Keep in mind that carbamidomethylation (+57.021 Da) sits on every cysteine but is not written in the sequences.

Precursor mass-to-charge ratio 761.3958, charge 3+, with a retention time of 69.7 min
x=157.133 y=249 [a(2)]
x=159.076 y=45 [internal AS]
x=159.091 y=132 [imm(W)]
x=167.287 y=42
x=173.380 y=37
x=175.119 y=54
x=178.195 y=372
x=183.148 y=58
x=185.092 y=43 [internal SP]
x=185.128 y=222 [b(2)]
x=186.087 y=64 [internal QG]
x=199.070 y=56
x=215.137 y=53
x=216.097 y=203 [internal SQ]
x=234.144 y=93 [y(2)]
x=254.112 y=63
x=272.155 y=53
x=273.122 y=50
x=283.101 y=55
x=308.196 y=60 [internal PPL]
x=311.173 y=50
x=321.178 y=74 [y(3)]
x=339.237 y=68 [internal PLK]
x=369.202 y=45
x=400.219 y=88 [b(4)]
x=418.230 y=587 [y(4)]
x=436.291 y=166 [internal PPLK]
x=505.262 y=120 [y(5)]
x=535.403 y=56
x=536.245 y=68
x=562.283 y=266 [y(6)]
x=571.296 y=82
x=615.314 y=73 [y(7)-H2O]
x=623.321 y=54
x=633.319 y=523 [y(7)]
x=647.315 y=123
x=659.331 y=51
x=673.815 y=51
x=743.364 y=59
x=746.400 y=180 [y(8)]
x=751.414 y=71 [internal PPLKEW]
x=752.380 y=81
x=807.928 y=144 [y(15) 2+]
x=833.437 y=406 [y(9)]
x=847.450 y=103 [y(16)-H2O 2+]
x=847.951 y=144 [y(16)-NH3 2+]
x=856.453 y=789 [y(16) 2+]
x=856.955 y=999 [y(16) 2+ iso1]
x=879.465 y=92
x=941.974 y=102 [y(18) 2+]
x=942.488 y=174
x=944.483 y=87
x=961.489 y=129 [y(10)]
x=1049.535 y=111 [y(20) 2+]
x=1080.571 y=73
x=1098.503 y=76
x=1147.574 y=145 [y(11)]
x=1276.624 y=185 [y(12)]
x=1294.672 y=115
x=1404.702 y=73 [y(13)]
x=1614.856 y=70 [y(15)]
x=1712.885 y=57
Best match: LASQGNPPLKEWQSLAGSPSSK 99%
Mods: none; Elemental formula: C100H160N28O33; Monoisotopic mass: 2281.1703 Da; Explained intensity: 75%; Species: Homo sapiens; Measured neutral mass: 2281.166 Da; Residues the ladder does not order: L1-A2, S3-Q4, G5-N6, P8-L9, S21-K22

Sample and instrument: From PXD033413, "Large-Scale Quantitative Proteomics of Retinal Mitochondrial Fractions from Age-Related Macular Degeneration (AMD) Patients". The material is from Homo sapiens. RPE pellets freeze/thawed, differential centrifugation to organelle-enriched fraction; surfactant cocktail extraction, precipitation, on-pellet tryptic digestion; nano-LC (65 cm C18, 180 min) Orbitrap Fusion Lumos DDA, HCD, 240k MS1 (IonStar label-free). Conditions of this sample: material: retinal pigment epithelium, organelle-enriched fraction; clinical group: early AMD (Minnesota Grading System stage 2). The digest was prepared with trypsin. Instrument | Orbitrap Fusion Lumos.